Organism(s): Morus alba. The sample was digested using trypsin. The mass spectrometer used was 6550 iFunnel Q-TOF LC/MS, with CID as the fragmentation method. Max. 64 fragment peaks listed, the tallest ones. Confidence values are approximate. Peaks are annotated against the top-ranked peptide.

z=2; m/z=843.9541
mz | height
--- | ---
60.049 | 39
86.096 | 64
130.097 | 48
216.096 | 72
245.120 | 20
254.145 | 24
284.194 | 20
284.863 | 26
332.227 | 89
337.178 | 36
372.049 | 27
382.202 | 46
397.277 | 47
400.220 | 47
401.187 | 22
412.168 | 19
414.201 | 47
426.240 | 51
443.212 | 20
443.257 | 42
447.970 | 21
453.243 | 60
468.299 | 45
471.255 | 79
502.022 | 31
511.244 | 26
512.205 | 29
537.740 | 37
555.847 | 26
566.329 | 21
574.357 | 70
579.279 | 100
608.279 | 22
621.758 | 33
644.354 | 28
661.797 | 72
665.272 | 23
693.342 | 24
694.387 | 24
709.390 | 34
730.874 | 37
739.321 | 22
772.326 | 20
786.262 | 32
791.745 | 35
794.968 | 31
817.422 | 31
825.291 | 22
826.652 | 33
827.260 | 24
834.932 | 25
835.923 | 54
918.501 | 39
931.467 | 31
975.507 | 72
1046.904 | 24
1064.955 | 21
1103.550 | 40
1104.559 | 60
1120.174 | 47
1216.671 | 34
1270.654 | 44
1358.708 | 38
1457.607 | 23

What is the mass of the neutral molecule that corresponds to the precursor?
Subtract 1.00728 from the m/z and multiply the result by 2: 1685.894 Da.

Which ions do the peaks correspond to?
332.23	y3+ +GKK
574.36	y5+ +EI
918.50	y8+ +TNE
975.51	y9+ +G
1103.55	y10+ +Q
1216.67	y11+ +L
644.35	y12++ +A
1358.71	y13+ +A
216.10	b3+ +GSA
400.22	b5+ +LA
471.26	b6+ +A
1270.65	y12-NH3+
382.20	b5-H2O+
453.24	b6-H2O+
566.33	b7-H2O+
694.39	b8-H2O+
86.10	imm(L/I)

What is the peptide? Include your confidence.
GSALAALQGTNEEIGKK
Conf.: almost certain, 99%